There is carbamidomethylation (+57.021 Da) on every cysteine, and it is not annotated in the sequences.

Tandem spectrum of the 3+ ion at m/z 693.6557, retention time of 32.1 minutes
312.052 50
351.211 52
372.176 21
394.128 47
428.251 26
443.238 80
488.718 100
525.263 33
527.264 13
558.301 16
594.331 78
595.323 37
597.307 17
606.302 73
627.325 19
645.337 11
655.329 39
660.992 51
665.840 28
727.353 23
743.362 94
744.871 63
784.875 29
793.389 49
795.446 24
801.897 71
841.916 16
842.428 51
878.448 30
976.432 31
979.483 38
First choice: (-17.03)-QLT(+79.97)ANTGHTIHVHYPGNR
Probability correct: 98%
Formula: C87H132N29O29P
Calculated mass: 2077.9483 Da
Precursor error: -1.5 ppm
Source protein: E3 ubiquitin-protein ligase HUWE1 (HUWE1, Q7Z6Z7)
Protein positions: 2552-2569
Taxon: Homo sapiens
Ions assigned: 743.362: y6+; 443.238: y4+; 606.302: y5+; 801.897: y14++; 744.871: y13++; 660.992: precursor-H3PO4+++; 842.428: y7+; 793.389: y14-NH3++; 979.483: y8+; 665.840: y11++; 372.176: y6++; 597.307: y10++

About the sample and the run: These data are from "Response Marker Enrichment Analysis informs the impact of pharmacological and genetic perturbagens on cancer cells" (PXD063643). Origin (species): Homo sapiens. For digestion, trypsin was used. The spectra were recorded on Q Exactive.